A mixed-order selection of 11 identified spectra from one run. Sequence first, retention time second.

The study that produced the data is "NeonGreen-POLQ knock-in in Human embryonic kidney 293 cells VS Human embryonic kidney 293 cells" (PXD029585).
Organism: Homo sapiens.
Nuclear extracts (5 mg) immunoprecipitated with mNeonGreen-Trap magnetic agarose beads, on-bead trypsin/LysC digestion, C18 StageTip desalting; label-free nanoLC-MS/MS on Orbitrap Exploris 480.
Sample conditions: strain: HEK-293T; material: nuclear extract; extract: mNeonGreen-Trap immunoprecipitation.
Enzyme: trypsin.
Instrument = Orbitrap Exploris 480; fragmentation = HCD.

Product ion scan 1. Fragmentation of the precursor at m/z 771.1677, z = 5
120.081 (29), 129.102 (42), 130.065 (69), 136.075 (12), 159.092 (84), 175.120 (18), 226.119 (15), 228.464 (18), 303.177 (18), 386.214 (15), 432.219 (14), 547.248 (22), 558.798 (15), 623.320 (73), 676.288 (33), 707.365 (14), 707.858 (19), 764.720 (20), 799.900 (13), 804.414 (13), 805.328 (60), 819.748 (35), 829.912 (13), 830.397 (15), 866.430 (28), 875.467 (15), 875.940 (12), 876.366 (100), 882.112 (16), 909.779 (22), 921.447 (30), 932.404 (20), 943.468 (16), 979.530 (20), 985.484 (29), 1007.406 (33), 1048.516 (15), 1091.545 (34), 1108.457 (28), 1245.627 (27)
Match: RPPNSVVTQHEPAGQNEKPVGSFWTTMAEEDEQR
Confidence in the match: very high, 99%
Explained peaks:
120.081 imm F
159.092 imm W
175.120 y1
226.119 int(PAG)
303.177 y2
432.219 y3
547.248 y4
558.798 b10++
623.320 b11++
676.288 y5
707.365 b13++
799.900 b15++
805.328 y6
819.748 b23+++
876.366 y7
921.447 b17++
979.530 b9
985.484 b18++
1007.406 y8
1108.457 y9
1245.627 b11
Retention time: 53.6 min

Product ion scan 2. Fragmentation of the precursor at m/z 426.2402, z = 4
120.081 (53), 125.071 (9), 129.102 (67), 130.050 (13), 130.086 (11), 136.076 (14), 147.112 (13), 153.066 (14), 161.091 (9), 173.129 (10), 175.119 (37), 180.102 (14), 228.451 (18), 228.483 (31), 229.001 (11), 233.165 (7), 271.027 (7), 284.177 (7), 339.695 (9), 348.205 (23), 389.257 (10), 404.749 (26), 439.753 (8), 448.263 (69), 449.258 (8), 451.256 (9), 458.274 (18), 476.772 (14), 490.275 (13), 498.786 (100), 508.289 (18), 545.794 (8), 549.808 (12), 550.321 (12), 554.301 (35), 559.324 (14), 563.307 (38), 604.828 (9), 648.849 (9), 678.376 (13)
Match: KLFSTETSLQVHRR
Confidence in the match: very high, 99%
Explained peaks:
120.081 imm F
175.119 y1
284.177 y4++
339.695 y5-NH3++
348.205 y5++
389.257 b3
404.749 y6++
439.753 y7-NH3++
448.263 y7++
451.256 y3-NH3
458.274 b4-H2O
490.275 y8-NH3++
498.786 y8++
550.321 y4-NH3
554.301 y9-H2O++
559.324 b5-H2O
563.307 y9++
604.828 y10-H2O++
678.376 y5-NH3
Retention time: 30.6 min

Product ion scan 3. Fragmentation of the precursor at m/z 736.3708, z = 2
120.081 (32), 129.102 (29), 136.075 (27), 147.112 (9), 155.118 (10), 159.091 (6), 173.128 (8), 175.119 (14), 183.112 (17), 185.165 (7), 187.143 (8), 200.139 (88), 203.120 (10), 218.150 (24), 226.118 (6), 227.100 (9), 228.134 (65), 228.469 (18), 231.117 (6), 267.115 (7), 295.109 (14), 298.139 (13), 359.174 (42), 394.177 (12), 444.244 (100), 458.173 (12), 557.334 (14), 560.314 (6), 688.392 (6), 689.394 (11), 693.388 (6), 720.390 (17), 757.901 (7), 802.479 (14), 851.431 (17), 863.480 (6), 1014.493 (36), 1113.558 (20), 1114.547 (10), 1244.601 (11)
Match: NLMVYMYLPEAK
Confidence in the match: very high, 99%
Explained peaks:
129.102 y1-H2O
136.075 imm Y
147.112 y1
200.139 a2
203.120 int(MV-CO)
218.150 y2
227.100 int(PE)
228.134 b2
231.117 int(MV)
267.115 int(YM-CO)
295.109 int(YM)
298.139 int(PEA)
359.174 b3
394.177 int(MVY)
444.244 y4
458.173 int(YMY)
557.334 y5
720.390 y6
851.431 y7
1014.493 y8
1113.558 y9
1244.601 y10
Retention time: 79.7 min

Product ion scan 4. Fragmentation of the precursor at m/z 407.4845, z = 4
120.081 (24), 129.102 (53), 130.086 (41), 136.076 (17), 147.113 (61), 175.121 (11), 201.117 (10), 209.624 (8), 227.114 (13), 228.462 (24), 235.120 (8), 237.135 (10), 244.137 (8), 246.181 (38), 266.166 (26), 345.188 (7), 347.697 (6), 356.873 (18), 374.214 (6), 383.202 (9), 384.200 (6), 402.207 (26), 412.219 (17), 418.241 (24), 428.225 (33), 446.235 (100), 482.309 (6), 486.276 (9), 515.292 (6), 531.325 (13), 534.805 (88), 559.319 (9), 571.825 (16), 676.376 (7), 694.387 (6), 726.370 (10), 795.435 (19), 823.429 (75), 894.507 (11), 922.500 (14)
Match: SRTTLPERPLTEVK
Confidence in the match: very high, 99%
Explained peaks:
129.102 y1-H2O
130.086 y1-NH3
147.113 y1
227.114 b2-NH3
244.137 b2
246.181 y2
345.188 b3
356.873 y9+++
383.202 int(PER)
418.241 b11+++
428.225 b4-H2O
446.235 b4
486.276 y8++
531.325 a5
534.805 y9++
559.319 b5
694.387 int(PERPLT)
Retention time: 32.4 min

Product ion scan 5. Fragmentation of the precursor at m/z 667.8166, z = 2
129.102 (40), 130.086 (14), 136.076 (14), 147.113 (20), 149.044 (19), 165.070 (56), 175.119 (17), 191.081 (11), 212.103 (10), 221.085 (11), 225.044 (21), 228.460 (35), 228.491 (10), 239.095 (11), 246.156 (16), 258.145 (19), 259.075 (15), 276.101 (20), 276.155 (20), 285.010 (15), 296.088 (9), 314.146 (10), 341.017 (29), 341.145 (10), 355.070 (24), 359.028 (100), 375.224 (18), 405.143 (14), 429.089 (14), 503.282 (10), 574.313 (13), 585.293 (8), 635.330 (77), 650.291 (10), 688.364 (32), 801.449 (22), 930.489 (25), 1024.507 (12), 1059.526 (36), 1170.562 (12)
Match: M(ox)QEELNAQVEK
Confidence in the match: very high, 99%
Explained peaks:
129.102 y1-H2O
130.086 y1-NH3
147.113 y1
212.103 b2-CH4SO
258.145 y2-H2O
259.075 b2-NH3
276.101 b2
276.155 y2
314.146 int(NAQ)
341.145 b3-CH4SO
375.224 y3
405.143 b3
503.282 y4
585.293 y10-H2O++
688.364 y6
801.449 y7
930.489 y8
1059.526 y9
1170.562 y10-NH3
Retention time: 30.5 min

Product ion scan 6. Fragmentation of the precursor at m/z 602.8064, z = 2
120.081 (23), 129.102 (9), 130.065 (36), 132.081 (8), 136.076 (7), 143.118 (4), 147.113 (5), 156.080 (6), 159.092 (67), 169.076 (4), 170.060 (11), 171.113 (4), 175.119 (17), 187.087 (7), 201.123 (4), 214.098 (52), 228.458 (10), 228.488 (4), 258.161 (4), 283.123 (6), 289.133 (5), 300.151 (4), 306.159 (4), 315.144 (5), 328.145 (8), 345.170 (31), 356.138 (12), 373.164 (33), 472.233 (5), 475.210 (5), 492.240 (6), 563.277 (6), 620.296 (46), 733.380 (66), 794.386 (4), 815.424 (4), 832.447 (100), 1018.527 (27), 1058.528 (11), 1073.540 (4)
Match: WWVLGAWMR
Confidence in the match: very high, 99%
Explained peaks:
143.118 int(LG-CO)
159.092 imm W
171.113 int(LG)
175.119 y1
289.133 y2-NH3
306.159 y2
315.144 int(GAW)
345.170 a2
373.164 b2
472.233 b3
475.210 y3-NH3
492.240 y3
563.277 y4
620.296 y5
733.380 y6
815.424 y7-NH3
832.447 y7
1018.527 y8
Retention time: 93.6 min

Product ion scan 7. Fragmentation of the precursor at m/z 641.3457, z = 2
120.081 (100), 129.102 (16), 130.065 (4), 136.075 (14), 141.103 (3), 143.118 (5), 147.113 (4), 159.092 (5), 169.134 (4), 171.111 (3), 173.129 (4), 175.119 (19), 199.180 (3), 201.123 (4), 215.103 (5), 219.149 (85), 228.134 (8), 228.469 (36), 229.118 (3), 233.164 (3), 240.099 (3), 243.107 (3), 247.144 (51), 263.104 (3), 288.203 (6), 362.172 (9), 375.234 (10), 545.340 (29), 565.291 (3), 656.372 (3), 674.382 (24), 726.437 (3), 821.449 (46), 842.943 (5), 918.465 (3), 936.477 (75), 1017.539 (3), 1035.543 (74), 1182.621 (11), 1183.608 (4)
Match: VFVDFEGISLR
Confidence in the match: very high, 99%
Explained peaks:
120.081 imm F
143.118 int(GI-CO)
171.111 int(GI)
173.129 int(IS-CO)
175.119 y1
201.123 int(IS)
215.103 int(VD)
219.149 a2
247.144 b2
263.104 int(DF)
288.203 y2
362.172 int(FVD)
375.234 y3
545.340 y5
656.372 y6-H2O
674.382 y6
821.449 y7
918.465 y8-H2O
936.477 y8
1017.539 y9-H2O
1035.543 y9
1182.621 y10
Retention time: 80.2 min

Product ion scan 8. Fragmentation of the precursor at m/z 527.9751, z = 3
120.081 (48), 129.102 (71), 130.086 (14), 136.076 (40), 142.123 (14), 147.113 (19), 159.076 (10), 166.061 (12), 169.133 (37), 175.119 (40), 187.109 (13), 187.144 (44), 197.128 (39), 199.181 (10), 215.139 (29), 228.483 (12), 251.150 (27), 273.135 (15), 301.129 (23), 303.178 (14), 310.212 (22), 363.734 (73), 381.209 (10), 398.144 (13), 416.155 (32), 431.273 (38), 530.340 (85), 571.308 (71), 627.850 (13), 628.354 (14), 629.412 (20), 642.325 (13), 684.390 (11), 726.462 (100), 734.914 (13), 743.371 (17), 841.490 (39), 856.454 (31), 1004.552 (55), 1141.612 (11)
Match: LTLLHYDPVVKQR
Confidence in the match: very high, 99%
Explained peaks:
136.076 imm Y
175.119 y1
187.144 a2
197.128 b2-H2O
215.139 b2
251.150 int(LH)
273.135 int(HY-CO)
301.129 int(HY)
303.178 y2
310.212 b3-H2O
363.734 y6++
416.155 int(HYD)
431.273 y3
530.340 y4
571.308 y9++
627.850 y10++
628.354 y10++ iso1
629.412 y5
684.390 y11++
726.462 y6
734.914 y12++
841.490 y7
856.454 b7
1004.552 y8
1141.612 y9
Retention time: 47.2 min

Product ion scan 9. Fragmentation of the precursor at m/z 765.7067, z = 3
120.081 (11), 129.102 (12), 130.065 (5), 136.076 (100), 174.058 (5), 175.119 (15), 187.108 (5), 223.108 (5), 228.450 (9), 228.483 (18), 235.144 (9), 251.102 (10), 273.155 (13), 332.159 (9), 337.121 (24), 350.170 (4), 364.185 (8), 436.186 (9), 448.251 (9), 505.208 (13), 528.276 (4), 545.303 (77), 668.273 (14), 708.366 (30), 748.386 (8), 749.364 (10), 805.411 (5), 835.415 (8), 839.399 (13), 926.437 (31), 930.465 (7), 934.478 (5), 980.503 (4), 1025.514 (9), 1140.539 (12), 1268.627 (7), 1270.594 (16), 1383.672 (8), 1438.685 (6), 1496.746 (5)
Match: (ac)-MYVSYLLDKDVSMYPSSVR
Confidence in the match: very high, 99%
Explained peaks:
136.076 imm Y
174.058 b1
175.119 y1
187.108 int(VS)
223.108 int(SY-CO)
251.102 int(SY)
273.155 y5++
332.159 int(YVS-H2O)
337.121 b2
350.170 int(YVS)
364.185 int(SYL)
436.186 b3
448.251 y4
505.208 b4-H2O
528.276 y5-NH3
545.303 y5
668.273 b5-H2O
708.366 y6
805.411 y14++
839.399 y7
926.437 y8
930.465 y16++
1025.514 y9
1140.539 y10
1268.627 y11
1270.594 b10
1383.672 y12
1438.685 b12-H2O
1496.746 y13
Retention time: 96.4 min

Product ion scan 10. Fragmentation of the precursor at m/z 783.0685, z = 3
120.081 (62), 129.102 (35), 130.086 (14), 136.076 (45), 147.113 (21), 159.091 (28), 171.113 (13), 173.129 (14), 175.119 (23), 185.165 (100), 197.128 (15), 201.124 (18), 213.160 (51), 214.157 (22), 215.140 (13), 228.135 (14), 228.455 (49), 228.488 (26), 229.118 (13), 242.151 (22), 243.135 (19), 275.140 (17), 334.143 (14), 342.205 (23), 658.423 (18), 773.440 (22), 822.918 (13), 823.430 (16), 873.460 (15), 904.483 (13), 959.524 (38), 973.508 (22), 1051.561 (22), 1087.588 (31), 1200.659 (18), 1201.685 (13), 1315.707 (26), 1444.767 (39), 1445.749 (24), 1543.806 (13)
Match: VLEMETTVEDLQWDIEKLR
Confidence in the match: very high, 99%
Explained peaks:
159.091 imm W
173.129 int(TV-CO)
175.119 y1
185.165 a2
201.124 int(TV)
213.160 b2
214.157 int(LQ-CO)
215.140 int(LE-CO)
229.118 int(VE)
242.151 int(LQ)
243.135 int(LE)
342.205 b3
658.423 y5
773.440 y6
822.918 y13++
873.460 y14++
959.524 y7
1087.588 y8
1200.659 y9
1315.707 y10
1444.767 y11
1543.806 y12
Retention time: 90.6 min

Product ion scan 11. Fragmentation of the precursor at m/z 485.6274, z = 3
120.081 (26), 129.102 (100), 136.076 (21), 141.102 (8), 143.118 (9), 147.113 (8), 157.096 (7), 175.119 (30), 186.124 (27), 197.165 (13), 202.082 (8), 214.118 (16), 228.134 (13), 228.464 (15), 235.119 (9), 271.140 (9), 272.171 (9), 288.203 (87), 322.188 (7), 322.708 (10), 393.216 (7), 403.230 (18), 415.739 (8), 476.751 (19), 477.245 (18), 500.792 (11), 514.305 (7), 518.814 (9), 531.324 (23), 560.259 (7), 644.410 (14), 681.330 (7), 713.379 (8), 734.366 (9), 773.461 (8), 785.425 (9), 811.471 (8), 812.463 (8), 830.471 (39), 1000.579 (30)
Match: KINVGIGEIKDIR
Confidence in the match: very high, 99%
Explained peaks:
129.102 int(VG-CO)
157.096 int(VG)
175.119 y1
186.124 int(NV-CO)
214.118 int(NV)
228.134 int(IN)
271.140 int(NVG)
288.203 y2
322.708 y5++
403.230 y3
415.739 y7++
500.792 y9++
531.324 y4
644.410 y5
811.471 b8
812.463 y7-H2O
830.471 y7
1000.579 y9
Retention time: 45.7 min